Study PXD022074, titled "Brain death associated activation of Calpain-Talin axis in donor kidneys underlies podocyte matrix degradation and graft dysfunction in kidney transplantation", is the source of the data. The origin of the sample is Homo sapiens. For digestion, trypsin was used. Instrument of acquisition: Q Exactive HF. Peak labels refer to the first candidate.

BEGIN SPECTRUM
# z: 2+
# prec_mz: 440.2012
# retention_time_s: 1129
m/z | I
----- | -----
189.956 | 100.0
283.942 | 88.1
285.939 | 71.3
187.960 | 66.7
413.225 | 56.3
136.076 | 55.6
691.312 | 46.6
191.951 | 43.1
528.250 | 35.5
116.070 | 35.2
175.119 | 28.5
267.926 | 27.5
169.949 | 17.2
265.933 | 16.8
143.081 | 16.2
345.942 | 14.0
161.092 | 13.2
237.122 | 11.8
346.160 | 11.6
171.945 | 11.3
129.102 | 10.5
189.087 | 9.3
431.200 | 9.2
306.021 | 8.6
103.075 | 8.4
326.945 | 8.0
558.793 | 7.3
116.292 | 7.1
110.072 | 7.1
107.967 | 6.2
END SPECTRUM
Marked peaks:
  175.119 y1 +R
  413.225 y3 +HT
  528.250 y4 +D
  691.312 y5 +Y
  346.160 y5 2+
  189.087 b2 +ST
  161.092 a2
  431.200 prec-H2O 2+
  110.072 H immonium
  136.076 Y immonium
Peptide: STYDHTR
How sure: 95%
Chemical formula: C36H54N12O14 | Precursor mass error: -0.5 ppm | Share of listed intensity explained: 32% | Backbone bonds with an ion: 4 of 6 | Observed mass: 878.388 Da | Stretches of unproven order: S1-T2, H5-T6